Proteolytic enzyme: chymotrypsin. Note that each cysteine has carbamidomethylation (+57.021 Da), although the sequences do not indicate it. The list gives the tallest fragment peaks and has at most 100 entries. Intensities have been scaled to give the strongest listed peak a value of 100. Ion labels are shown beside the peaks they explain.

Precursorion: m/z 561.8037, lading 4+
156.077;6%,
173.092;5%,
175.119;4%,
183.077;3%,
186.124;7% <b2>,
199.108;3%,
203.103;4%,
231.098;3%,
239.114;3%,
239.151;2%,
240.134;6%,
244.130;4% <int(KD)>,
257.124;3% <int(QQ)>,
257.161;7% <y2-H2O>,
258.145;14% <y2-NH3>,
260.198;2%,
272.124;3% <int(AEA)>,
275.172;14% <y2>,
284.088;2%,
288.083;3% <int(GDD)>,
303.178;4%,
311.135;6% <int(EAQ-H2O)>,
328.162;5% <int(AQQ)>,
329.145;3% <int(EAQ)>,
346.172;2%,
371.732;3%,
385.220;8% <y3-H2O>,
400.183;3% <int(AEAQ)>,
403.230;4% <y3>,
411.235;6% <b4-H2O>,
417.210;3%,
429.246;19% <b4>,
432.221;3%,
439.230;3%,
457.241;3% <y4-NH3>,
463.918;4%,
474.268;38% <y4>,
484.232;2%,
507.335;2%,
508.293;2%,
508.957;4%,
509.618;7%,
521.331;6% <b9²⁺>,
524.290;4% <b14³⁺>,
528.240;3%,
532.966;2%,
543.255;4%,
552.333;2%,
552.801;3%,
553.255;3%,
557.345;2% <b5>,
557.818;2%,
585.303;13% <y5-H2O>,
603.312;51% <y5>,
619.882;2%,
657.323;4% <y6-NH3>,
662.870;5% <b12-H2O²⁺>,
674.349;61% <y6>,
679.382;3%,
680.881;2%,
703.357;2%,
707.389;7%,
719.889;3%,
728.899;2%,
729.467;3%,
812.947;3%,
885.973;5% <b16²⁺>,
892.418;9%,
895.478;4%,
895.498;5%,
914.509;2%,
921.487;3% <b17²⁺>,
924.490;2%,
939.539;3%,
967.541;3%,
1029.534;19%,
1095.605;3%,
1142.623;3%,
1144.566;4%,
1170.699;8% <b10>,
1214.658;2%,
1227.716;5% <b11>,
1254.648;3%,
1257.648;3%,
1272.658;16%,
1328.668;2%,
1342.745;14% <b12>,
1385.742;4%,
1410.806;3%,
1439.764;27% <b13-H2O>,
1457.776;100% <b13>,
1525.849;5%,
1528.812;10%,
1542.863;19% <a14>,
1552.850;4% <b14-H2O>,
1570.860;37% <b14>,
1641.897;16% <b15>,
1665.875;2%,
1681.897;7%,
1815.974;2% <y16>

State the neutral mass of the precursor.
In daltons, 2243.186, from (m/z − 1.00728) × 4.

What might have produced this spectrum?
{"GKKDKRSKLEGDDLAEAQQK": 0.99}

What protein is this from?
Putative H/ACA ribonucleoprotein complex subunit 4 (dkc-1, O17919), residues 2 to 21.

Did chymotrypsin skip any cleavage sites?
It contains 2, located after L9 and L14.

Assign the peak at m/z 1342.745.
The ion b12 gives the peak at m/z 1342.745; it corresponds to the first 12 residues (GKKDKRSKLEGD), charge 1+.

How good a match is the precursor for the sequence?
The error is -0.6 ppm relative to the theoretical m/z of 561.8040.